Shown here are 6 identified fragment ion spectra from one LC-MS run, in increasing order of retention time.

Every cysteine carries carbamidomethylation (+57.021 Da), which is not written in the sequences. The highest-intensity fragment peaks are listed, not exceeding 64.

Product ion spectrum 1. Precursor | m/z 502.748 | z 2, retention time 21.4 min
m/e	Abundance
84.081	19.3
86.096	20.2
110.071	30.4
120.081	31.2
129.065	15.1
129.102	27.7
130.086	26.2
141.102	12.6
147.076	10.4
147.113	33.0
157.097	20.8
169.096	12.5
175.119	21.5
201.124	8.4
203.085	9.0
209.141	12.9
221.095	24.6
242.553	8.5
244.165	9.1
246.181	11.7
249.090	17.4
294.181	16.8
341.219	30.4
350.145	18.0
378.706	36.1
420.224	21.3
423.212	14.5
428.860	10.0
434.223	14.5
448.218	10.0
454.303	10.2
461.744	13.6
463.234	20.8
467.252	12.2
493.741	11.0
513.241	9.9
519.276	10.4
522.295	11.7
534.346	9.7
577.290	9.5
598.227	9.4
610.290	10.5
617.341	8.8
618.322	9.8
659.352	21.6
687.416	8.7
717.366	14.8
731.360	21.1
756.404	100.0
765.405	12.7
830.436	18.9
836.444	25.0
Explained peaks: {"147.113": "y1", "294.181": "y2", "522.295": "y4", "659.352": "y5", "756.404": "y6", "378.706": "y6^2", "249.090": "b2", "598.227": "b5", "129.102": "y1-H2O", "130.086": "y1-NH3", "420.224": "y7-H2O^2", "221.095": "a2", "493.741": "p-H2O^2", "350.145": "internal PHD", "513.241": "internal HDIF", "84.081": "imm. K-NH3", "86.096": "imm. L/I", "110.071": "imm. H", "120.081": "imm. F"}
Possible sequences:
1. M[Oxidation]TPHDIFK | 99%
Source protein: Uncharacterized protein (TGME49_217510, S8G8Y2)
Residues the ladder does not order: M1-T2

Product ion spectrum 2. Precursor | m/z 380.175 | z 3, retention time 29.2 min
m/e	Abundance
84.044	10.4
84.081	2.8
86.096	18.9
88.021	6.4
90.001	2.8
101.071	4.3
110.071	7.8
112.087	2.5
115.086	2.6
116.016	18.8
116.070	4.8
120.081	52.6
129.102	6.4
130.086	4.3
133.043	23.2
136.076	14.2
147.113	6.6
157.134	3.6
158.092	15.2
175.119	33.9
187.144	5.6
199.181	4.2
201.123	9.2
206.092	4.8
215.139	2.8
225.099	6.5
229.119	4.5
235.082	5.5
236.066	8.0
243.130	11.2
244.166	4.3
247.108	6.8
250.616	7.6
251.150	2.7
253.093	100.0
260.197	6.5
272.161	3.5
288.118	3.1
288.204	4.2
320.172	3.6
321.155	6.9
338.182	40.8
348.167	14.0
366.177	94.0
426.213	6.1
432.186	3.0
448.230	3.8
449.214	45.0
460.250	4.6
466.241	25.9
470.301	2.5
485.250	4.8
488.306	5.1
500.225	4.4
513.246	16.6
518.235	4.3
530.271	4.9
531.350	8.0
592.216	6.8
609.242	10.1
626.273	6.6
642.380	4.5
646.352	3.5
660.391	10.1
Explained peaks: {"175.119": "y1", "338.182": "y2", "466.241": "y3", "626.273": "y4", "253.093": "b2", "366.177": "b3", "513.246": "b4", "158.092": "y1-NH3", "320.172": "y2-H2O", "321.155": "y2-NH3", "448.230": "y3-H2O", "449.214": "y3-NH3", "609.242": "y4-NH3", "235.082": "b2-H2O", "348.167": "b3-H2O", "225.099": "a2", "485.250": "a4", "251.150": "internal HL", "84.044": "imm. Q-NH3", "86.096": "imm. L/I", "101.071": "imm. Q", "110.071": "imm. H", "112.087": "imm. R-NH3", "120.081": "imm. F", "133.043": "imm. C(cam)", "136.076": "imm. Y"}
Possible sequences:
1. DHLFCQYR | 99%
Source protein: 2-oxoisovalerate dehydrogenase subunit alpha (TGME49_239490, S8GG59)
Residues the ladder does not order: D1-H2

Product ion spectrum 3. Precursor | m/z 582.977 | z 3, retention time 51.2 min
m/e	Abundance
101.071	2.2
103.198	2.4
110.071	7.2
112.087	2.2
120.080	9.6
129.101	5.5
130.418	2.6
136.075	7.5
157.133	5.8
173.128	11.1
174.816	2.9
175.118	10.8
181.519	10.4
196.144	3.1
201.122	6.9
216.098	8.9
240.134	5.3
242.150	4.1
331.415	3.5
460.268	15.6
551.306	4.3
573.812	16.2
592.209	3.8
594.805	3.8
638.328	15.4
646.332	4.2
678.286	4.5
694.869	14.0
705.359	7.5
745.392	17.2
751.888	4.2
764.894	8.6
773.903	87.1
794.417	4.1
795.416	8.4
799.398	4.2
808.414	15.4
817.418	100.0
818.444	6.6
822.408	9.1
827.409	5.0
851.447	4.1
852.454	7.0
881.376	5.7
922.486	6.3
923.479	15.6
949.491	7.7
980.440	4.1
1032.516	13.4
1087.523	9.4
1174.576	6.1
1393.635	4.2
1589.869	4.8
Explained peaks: {"175.118": "y1", "460.268": "y3", "646.332": "y5", "1032.516": "y9", "594.805": "y10^2", "638.328": "y11^2", "694.869": "y12^2", "745.392": "y13^2", "773.903": "y14^2", "817.418": "y15^2", "201.122": "b2", "551.306": "b11^2", "764.894": "y14-H2O^2", "808.414": "y15-H2O^2", "240.134": "b3-H2O", "173.128": "a2", "112.087": "imm. R-NH3"}
Possible sequences:
1. LSGTLSRPSTTADVWR | 99%
Source protein: Nrap protein (TGME49_207720, S8GKT4)
Residues the ladder does not order: P8-T11, A12-D13, V14-W15

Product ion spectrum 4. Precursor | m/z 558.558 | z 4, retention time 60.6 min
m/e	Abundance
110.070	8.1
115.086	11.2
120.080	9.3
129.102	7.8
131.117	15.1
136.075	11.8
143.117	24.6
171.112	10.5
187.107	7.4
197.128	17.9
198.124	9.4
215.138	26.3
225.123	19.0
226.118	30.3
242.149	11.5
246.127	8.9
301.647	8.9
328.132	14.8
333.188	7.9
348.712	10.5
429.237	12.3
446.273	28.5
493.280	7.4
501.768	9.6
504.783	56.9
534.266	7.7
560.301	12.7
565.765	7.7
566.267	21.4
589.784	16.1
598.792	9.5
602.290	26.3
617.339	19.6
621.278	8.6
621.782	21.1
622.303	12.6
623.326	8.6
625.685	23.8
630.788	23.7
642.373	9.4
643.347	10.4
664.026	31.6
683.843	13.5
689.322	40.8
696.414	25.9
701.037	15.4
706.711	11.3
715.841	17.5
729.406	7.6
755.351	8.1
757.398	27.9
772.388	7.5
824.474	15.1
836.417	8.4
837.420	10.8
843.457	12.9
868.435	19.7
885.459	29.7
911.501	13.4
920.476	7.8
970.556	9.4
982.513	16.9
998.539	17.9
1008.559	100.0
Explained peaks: {"333.188": "y3", "446.273": "y4", "696.414": "y6", "348.712": "y6^2", "824.474": "y7", "911.501": "y8", "1008.559": "y9", "504.783": "y9^2", "617.339": "y11^2", "625.685": "y16^3", "664.026": "y17^3", "706.711": "y18^3", "242.149": "b2", "885.459": "b7", "998.539": "b8", "560.301": "y10-NH3^2", "225.123": "b2-NH3", "623.326": "b5-H2O", "868.435": "b7-NH3", "198.124": "internal PQ-CO", "226.118": "internal PQ", "110.070": "imm. H", "120.080": "imm. F"}
Possible sequences:
1. LQDQRPFLPQPSQHLLASR | 99%
Source protein: GYF domain-containing protein (TGME49_298610, A0A125YK80)
Residues the ladder does not order: Q4-F7, P9-Q10, H14-L15, A17-R19

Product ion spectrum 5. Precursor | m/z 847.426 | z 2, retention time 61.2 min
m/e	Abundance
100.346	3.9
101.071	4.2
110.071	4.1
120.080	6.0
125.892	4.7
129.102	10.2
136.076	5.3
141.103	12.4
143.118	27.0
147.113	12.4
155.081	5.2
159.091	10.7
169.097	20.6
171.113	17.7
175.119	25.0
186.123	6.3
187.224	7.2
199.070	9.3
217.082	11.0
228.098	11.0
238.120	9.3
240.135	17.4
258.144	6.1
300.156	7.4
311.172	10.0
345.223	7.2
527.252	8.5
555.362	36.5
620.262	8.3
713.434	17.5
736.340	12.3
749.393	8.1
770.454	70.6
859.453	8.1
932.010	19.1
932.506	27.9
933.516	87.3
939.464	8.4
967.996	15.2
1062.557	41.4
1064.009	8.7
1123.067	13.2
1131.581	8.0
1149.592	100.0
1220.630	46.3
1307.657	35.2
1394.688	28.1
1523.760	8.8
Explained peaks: {"175.119": "y1", "345.223": "y3", "555.362": "y5", "713.434": "y7", "770.454": "y8", "933.516": "y9", "1062.557": "y10", "1149.592": "y11", "1220.630": "y12", "1307.657": "y13", "1394.688": "y14", "171.113": "b2", "300.156": "b3", "1131.581": "y11-H2O", "527.252": "b6-H2O", "143.118": "a2", "199.070": "internal ES-H2O", "217.082": "internal ES", "136.076": "imm. Y"}
Possible sequences:
1. GLESSASEYGGTPLAVR | 99%
Source protein: DNA helicase (TGME49_219700, S8EMY3)
Residues the ladder does not order: G1-L2, G11-T12, P13-L14, A15-V16

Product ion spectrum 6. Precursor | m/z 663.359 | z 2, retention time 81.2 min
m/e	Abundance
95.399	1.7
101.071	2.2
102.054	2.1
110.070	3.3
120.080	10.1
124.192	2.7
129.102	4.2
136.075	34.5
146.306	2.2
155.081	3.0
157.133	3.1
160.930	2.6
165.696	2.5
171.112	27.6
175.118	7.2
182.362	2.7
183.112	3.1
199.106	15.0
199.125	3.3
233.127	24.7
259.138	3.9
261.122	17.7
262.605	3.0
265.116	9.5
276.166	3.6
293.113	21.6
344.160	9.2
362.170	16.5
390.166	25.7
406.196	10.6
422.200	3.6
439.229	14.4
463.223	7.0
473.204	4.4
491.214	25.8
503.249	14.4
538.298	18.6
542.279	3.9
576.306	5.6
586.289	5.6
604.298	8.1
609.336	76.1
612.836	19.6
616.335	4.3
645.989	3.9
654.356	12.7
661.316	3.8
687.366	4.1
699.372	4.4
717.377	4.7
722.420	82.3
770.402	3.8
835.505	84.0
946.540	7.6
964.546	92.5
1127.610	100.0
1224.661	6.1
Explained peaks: {"175.118": "y1", "276.166": "y2", "439.229": "y3", "538.298": "y4", "609.336": "y5", "722.420": "y6", "835.505": "y7", "964.546": "y8", "1127.610": "y9", "1224.661": "y10", "612.836": "y10^2", "199.106": "b2", "362.170": "b3", "491.214": "b4", "604.298": "b5", "717.377": "b6", "259.138": "y2-NH3", "422.200": "y3-NH3", "946.540": "y8-H2O", "344.160": "b3-H2O", "473.204": "b4-H2O", "586.289": "b5-H2O", "699.372": "b6-H2O", "770.402": "b7-H2O", "171.112": "a2", "576.306": "a5", "654.356": "p-H2O^2", "233.127": "internal PY-CO", "261.122": "internal PY", "265.116": "internal YT", "293.113": "internal YE", "390.166": "internal PYE", "406.196": "internal YEL", "503.249": "internal PYEL", "616.335": "internal PYELL", "102.054": "imm. E", "136.075": "imm. Y"}
Possible sequences:
1. TPYELLAVYTR | 99%
Source protein: Uncharacterized protein (TGME49_224000, S8GEQ4)
Residues the ladder does not order: none

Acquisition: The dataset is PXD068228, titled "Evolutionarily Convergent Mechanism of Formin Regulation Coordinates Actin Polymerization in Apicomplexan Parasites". Material from Toxoplasma gondii ME49 was analysed. The study asks how formin 1 (FRM1) in Toxoplasma gondii is positioned at the parasite apex and regulated during the switch from intracellular replication to motility. Proteins bound to beads, likely co-purifying with FRM1, were identified by mass spectrometry; this revealed a complex with a protein methyltransferase. Conditions of this sample: strain: ME49; extract: in-gel tryptic digest. Digestion: trypsin. Tandem mass spectra were obtained on Orbitrap Eclipse.